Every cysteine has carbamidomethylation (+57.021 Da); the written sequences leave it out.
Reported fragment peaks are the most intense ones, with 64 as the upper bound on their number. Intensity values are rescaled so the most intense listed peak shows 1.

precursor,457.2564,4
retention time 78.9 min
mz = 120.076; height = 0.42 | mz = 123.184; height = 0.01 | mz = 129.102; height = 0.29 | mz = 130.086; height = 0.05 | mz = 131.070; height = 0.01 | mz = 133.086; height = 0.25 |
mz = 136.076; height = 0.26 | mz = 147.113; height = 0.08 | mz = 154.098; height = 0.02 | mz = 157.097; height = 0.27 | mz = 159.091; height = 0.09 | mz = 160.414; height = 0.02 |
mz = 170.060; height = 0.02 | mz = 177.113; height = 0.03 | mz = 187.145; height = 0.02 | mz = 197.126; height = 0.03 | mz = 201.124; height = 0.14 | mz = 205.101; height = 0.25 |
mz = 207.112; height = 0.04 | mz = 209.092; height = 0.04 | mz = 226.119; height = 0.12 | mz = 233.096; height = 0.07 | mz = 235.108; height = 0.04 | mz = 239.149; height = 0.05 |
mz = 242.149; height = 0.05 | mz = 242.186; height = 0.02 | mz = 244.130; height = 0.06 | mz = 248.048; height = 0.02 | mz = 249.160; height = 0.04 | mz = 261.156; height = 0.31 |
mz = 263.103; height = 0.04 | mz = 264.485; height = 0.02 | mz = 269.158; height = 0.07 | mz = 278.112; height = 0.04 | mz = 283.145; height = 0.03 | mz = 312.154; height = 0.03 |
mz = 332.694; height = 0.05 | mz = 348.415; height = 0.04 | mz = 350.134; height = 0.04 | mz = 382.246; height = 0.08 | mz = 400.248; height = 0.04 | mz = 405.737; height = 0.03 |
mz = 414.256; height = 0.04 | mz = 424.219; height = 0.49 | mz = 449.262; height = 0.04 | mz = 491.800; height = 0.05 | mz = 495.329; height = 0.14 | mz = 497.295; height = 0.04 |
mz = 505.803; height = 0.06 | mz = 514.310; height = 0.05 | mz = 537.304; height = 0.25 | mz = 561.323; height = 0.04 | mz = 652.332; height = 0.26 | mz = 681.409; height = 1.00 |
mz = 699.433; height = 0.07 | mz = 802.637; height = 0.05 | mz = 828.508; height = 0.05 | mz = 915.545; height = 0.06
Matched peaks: 147.113 = y1 +K, 261.156 = y2 +N, 424.219 = y3 +Y, 537.304 = y4 +L, 269.158 = y4 2+, 652.332 = y5 +D, 242.186 = b2 +KL, 414.256 = b7 2+, 514.310 = b9 2+ +LS, 129.102 = y1-H2O, 130.086 = y1-NH3, 244.130 = y2-NH3, 405.737 = b7-NH3 2+, 505.803 = b9-NH3 2+, 350.134 = int SFD, 136.076 = immonium Y
Candidate peptides:
1. KLKDTLQLSFDLYNK, probability 99%
Molecular formula: C84H136N20O25
Theoretical neutral mass: 1824.9985 Da
Matched intensity: 37%
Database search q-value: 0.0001
From protein: Merozoite surface protein 1 (MSP1, Q8I0U8)
Organism: Plasmodium falciparum

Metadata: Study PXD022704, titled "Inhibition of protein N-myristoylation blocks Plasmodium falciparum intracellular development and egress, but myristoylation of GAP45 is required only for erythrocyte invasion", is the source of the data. The biological source of the sample is Plasmodium falciparum 3D7. Saponin-lysed parasites; YnMyr-labelled proteins clicked to AzTB biotin, neutravidin-enriched, reduced, alkylated, on-bead trypsin digested, StageTip desalted; nanoLC C18 50 cm, Q Exactive DDA HCD, label-free quantification. Sample conditions: strain: 3D7; material: schizont-stage parasites (saponin-lysed infected erythrocytes); treatment: vehicle (DMSO); time: 11 hours labelling, 34 to 45 hours post-invasion; medium: RPMI 1640 with Albumax II; extract: YnMyr-labelled proteins, neutravidin enriched. For digestion, trypsin was used. MS/MS acquired on Q Exactive.